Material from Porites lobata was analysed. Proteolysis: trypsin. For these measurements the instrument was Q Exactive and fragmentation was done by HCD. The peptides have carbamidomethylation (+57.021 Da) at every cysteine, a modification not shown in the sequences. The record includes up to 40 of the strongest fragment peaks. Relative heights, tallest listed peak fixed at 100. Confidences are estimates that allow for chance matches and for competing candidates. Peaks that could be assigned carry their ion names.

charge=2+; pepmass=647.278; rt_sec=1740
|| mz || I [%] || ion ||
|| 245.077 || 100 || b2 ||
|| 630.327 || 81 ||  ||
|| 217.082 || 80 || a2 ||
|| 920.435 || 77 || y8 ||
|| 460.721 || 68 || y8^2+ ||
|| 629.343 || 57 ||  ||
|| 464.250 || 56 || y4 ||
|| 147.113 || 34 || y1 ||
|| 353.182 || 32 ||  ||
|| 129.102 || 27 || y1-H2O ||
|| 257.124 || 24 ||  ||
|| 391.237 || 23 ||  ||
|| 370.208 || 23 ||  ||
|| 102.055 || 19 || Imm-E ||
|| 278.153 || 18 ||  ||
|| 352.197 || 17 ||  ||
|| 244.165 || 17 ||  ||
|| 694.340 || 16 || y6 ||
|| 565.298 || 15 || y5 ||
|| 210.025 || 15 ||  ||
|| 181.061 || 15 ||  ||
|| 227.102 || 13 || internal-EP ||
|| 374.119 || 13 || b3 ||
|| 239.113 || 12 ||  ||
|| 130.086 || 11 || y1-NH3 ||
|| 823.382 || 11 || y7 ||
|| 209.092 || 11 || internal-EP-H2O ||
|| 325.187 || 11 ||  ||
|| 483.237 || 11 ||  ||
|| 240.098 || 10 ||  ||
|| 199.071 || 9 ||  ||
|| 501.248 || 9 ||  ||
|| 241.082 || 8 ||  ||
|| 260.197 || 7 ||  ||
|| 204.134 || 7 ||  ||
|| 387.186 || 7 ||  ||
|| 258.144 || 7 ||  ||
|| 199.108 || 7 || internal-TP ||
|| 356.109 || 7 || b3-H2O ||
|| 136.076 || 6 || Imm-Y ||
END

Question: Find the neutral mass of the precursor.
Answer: The neutral mass is 1292.541 Da, from (m/z − 1.00728) × 2.

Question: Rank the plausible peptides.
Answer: DEEPEETPGYK - 99%